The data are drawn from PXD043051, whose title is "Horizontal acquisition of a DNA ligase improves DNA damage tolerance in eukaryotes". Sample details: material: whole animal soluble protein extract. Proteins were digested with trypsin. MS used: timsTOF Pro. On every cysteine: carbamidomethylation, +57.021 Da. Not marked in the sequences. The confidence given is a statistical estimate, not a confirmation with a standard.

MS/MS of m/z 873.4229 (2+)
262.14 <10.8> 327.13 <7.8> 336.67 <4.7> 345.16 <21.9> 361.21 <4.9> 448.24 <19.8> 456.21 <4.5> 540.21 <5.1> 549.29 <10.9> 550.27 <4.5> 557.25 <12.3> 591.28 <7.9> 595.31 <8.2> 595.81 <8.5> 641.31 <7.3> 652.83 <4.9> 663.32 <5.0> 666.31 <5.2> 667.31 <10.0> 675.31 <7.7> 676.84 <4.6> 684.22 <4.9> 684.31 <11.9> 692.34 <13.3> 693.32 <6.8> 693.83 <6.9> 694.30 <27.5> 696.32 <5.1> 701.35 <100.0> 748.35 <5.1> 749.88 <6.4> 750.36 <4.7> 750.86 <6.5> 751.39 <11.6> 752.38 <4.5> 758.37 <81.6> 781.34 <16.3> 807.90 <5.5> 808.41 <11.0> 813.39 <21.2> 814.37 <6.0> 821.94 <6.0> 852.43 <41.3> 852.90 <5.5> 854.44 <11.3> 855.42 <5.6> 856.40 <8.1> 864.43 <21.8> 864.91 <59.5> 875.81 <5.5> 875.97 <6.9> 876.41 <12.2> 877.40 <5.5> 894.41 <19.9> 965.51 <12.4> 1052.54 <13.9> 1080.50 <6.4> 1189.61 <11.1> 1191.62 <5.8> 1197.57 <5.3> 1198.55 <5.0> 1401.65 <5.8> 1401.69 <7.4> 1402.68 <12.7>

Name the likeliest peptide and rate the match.
- MVNPDHSVTTTTTVDK [very strong]

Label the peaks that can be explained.
701.35 → y13²⁺
758.37 → y14²⁺
864.91 → p-NH3²⁺
694.30 → b6
345.16 → b3
864.43 → p-H2O²⁺
781.34 → b7
1052.54 → y10
692.34 → y13-H2O²⁺
1402.68 → y13+i
965.51 → y9
557.25 → b5
684.31 → b13-H2O²⁺
1189.61 → y11
262.14 → y2
595.81 → y11²⁺+i
595.31 → y11²⁺
327.13 → internal NPD
1401.69 → y13
693.32 → b13²⁺
807.90 → y15²⁺
666.31 → a6
540.21 → b5-NH3
361.21 → y3
652.83 → y12²⁺